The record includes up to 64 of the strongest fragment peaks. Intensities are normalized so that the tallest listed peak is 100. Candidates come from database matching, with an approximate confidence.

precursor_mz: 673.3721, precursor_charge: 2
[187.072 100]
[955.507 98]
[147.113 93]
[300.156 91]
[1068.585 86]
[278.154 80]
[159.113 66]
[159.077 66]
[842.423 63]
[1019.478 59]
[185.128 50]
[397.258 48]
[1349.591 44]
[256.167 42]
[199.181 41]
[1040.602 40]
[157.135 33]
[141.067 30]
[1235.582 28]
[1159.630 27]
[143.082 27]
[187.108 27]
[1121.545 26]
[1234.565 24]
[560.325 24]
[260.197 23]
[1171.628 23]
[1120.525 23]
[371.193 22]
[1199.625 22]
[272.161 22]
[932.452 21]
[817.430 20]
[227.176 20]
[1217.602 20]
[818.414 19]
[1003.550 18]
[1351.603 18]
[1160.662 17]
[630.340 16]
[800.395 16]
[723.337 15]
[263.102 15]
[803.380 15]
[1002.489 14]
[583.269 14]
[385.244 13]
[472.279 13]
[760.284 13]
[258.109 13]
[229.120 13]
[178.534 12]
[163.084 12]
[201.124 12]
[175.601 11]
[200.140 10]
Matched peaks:
147.113,y1
278.154,y2
1003.550,y8
1159.630,y10
187.108,b2
630.340,b6
842.423,b8
955.507,b9
1068.585,b10
1199.625,b11
159.113,a2
1171.628,a11
256.167,VGV internal
Best hit: SVGVMRPDLIMK (confidence 0.99)
Calculated monoisotopic mass: 1344.7258 Da; Error: +2.9 ppm; Explained intensity: 36%; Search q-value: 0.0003; Precursor neutral mass: 1344.730 Da; Termini: one end was not made by the enzyme; Residues the ladder does not order: S1-V2, G3-V4, M5-R6, P7-D8

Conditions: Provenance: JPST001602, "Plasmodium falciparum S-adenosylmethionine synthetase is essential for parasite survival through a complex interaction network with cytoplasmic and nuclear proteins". The sample: organism: Plasmodium falciparum; strain: NF54; extract: streptavidin pull-down of biotinylated proteins; method: nanoLC-MS/MS Orbitrap Exploris 480 DDA positive mode. The enzyme used for digestion was trypsin. Fragmentation: HCD.